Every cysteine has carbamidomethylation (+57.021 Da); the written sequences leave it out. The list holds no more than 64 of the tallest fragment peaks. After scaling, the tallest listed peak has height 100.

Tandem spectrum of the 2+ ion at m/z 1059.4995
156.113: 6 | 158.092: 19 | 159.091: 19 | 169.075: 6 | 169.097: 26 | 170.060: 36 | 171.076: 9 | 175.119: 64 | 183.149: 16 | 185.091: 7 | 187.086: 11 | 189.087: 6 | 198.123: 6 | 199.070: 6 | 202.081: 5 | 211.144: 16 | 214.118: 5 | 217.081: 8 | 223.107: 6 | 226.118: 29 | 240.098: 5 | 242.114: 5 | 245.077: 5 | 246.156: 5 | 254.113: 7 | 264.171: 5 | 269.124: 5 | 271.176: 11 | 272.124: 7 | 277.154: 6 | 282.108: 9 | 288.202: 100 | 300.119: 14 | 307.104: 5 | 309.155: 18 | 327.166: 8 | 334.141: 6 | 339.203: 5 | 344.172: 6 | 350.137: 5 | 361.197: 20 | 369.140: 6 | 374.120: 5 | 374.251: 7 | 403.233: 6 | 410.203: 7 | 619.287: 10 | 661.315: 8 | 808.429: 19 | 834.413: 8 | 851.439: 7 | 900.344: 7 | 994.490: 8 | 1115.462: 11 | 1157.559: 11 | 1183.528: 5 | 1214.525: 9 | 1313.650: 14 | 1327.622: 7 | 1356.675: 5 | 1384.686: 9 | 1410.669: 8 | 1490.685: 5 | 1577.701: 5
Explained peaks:
- y1-NH3, 158.092
- y1, 175.119
- a2, 183.149
- b2, 211.144
- internal PAG, 226.118
- b3-H2O, 264.171
- y2-NH3, 271.176
- y2, 288.202
- internal PAGT, 327.166
- b4, 339.203
- internal EED, 374.120
- y3, 403.233
- y5, 661.315
- y9, 1115.462
- y10, 1214.525
- y11, 1327.622
- y12, 1490.685
- y13, 1577.701
Peptide: IPAGTTSYLVNQDD[Dehydrated]EEDLR (outside chance, 30%) or LPAGTTSYLVNQDD[Dehydrated]EEDLR (outside chance, 30%) or IPAGTTSYLVNQD[Dehydrated]DEEDLR (outside chance, 30%) or none of these (outside chance, 10%)

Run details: Cleaved with trypsin. Fragmentation by HCD.